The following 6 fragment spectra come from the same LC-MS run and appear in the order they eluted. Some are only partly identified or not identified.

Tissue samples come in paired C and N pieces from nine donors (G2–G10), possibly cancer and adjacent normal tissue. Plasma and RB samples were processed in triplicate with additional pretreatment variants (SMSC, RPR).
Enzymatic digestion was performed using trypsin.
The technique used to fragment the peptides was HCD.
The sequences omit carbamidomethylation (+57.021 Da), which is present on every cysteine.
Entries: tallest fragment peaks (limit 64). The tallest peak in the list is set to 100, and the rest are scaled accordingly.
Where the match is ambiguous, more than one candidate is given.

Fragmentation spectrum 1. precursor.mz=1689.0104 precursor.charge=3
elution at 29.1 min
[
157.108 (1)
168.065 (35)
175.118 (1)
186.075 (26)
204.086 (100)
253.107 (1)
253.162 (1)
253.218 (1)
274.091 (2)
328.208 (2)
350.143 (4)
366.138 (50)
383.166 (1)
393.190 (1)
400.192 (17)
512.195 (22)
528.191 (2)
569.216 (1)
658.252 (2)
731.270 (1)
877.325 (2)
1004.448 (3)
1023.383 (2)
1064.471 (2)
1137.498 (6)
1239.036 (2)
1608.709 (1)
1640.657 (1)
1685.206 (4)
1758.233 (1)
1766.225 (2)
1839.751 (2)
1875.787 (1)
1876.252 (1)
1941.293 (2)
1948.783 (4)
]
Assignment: RQDPASWNETFAEMSR plus an N-glycan near 3139 Da; its composition is open, taking the precursor as the M+1 isotope peak - very likely, 90%
Ions assigned: 204.086 is HexNAc; 366.138 is HexHexNAc; 168.065 is HexNAc-2H2O; 186.075 is HexNAc-H2O; 512.195 is HexHexNAcFuc; 400.192 is b3+; 1137.498 is Y1+Fuc++; 274.091 is NeuAc-H2O; 1239.036 is Y2+Fuc++; 1064.471 is Y1++; 528.191 is Hex2HexNAc; 383.166 is b3-NH3+; 175.118 is y1+; 253.107 is y4-NH3++; 393.190 is y3+; 157.108 is y1-H2O+

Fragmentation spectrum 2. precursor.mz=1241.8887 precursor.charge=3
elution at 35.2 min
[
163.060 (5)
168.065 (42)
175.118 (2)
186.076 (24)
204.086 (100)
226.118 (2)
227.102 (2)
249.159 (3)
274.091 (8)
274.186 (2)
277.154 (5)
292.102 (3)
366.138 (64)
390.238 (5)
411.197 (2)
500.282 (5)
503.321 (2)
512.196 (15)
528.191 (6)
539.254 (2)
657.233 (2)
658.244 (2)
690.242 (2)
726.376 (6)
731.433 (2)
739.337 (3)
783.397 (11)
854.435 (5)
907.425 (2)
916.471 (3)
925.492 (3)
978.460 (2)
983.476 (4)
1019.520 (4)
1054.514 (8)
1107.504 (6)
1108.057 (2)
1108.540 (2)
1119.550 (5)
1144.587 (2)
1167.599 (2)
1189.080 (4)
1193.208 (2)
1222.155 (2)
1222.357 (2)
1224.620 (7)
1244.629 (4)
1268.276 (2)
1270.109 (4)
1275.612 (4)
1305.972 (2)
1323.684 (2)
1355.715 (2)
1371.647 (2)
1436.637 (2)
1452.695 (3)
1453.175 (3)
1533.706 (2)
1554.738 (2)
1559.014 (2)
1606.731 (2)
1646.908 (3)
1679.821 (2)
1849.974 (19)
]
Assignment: YIIILDPAISGNETK carrying about 2077 Da of N-glycan of unsettled composition - very likely, 90%
Ions assigned: 204.086 is HexNAc; 366.138 is HexHexNAc; 168.065 is HexNAc-2H2O; 186.076 is HexNAc-H2O; 1849.974 is Y1+; 512.196 is HexHexNAcFuc; 528.191 is Hex2HexNAc; 277.154 is b2+; 390.238 is b3+; 1189.080 is Y4++; 1270.109 is Y5++; 916.471 is y9+; 1646.908 is Y0+; 249.159 is a2+; 925.492 is Y1++; 503.321 is b4+; 1108.057 is Y3++; 1144.587 is y11+; 731.433 is b6+

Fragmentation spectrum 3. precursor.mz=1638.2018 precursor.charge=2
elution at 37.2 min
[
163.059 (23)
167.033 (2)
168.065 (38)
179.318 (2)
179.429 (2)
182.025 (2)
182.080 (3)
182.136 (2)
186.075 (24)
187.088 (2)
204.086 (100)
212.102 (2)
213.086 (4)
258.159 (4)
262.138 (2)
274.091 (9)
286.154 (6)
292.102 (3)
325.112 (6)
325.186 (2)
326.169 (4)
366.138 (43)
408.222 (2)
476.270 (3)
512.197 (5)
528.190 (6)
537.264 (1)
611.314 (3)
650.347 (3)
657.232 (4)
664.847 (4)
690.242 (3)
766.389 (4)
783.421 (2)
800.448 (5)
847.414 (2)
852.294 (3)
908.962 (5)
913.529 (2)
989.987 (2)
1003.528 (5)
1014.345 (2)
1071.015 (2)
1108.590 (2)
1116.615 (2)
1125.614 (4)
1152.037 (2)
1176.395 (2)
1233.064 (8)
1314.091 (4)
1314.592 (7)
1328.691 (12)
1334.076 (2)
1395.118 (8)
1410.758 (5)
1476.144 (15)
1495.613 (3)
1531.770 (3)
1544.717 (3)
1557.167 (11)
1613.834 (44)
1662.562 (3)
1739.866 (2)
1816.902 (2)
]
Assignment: VWPDLPNITIDK plus an N-glycan near 1865 Da; its composition is open - very likely, 90%
Ions assigned: 204.086 is HexNAc; 1613.834 is Y1+; 366.138 is HexHexNAc; 168.065 is HexNAc-2H2O; 186.075 is HexNAc-H2O; 528.190 is Hex2HexNAc; 286.154 is b2+; 1410.758 is Y0+; 800.448 is y7+; 908.962 is Y2++; 326.169 is internal PDL; 213.086 is internal PD; 258.159 is a2+; 1125.614 is y10+; 650.347 is internal PDLPNI; 476.270 is y4+; 611.314 is b5+; 325.186 is internal LPN; 1816.902 is Y2+; 1071.015 is Y4++; 1152.037 is Y5++; 262.138 is y2+; 989.987 is Y3++; 212.102 is internal PN; 913.529 is y8+; 783.421 is y7-NH3+; 1108.590 is y10-NH3+; 537.264 is internal PDLPN

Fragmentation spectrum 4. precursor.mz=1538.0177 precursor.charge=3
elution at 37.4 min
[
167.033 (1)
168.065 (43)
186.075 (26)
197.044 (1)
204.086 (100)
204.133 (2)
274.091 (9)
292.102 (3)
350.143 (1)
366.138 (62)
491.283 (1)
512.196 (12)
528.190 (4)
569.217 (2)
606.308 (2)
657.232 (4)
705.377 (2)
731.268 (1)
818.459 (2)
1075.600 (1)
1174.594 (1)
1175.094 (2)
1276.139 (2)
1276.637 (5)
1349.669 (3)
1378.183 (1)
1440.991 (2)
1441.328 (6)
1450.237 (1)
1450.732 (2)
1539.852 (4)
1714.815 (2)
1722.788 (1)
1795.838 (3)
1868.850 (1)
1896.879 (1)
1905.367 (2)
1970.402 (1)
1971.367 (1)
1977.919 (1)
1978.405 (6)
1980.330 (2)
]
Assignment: GLTLQNSQWMN[Glycan:HexNAc5Hex5Fuc1NeuAc1]GTVIVDSTVGK via the M+1 peak - very likely, 90%
Matched intensity: 85%
Ions assigned: 204.086 is HexNAc; 366.138 is HexHexNAc; 168.065 is HexNAc-2H2O; 186.075 is HexNAc-H2O; 512.196 is HexHexNAcFuc; 274.091 is NeuAc-H2O; 1276.637 is Y1++ iso1; 528.190 is Hex2HexNAc; 657.232 is HexHexNAcNeuAc; 292.102 is NeuAc; 606.308 is y6+; 1276.139 is Y1++; 1175.094 is Y0++ iso1; 705.377 is y7+; 204.133 is y2+; 818.459 is y8+; 491.283 is y5+; 1174.594 is Y0++; 1075.600 is y11+

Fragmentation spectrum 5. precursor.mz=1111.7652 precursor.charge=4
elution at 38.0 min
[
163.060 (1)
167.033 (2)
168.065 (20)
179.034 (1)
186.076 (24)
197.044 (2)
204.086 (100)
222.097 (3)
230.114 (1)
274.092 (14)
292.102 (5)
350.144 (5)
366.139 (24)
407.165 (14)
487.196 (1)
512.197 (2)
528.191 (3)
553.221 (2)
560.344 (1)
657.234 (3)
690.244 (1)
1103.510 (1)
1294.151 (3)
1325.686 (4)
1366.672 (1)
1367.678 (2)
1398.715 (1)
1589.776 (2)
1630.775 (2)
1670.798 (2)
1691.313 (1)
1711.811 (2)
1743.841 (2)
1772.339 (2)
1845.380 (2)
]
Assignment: no peptide assigned

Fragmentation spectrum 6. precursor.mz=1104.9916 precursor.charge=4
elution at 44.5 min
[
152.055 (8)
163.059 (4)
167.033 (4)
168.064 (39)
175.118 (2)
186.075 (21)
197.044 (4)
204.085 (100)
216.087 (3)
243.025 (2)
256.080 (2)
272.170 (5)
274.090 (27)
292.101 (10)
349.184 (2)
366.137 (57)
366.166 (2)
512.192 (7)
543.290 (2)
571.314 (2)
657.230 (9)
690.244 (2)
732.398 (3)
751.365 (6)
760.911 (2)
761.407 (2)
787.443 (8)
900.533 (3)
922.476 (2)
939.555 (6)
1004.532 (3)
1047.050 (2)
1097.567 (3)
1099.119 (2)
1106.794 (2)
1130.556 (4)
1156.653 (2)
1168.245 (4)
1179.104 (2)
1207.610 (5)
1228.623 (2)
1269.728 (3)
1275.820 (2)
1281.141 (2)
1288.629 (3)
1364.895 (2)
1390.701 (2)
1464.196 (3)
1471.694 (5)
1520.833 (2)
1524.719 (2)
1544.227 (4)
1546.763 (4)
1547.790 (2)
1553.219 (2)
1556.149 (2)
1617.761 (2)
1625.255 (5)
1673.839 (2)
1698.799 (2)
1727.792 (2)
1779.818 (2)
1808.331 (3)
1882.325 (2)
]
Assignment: DHNATSILQQLPLLSAMR plus an N-glycan near 2409 Da; its composition is open - very likely, 90%
Ions assigned: 204.085 is HexNAc; 366.137 is HexHexNAc; 168.064 is HexNAc-2H2O; 274.090 is NeuAc-H2O; 186.075 is HexNAc-H2O; 292.101 is NeuAc; 657.230 is HexHexNAcNeuAc; 787.443 is y7+; 512.192 is HexHexNAcFuc; 1207.610 is Y2++; 1004.532 is Y0++; 1269.728 is y11+; 1288.629 is Y3++; 900.533 is y8+; 175.118 is y1+; 1156.653 is y10+; 1179.104 is Y1+Fuc++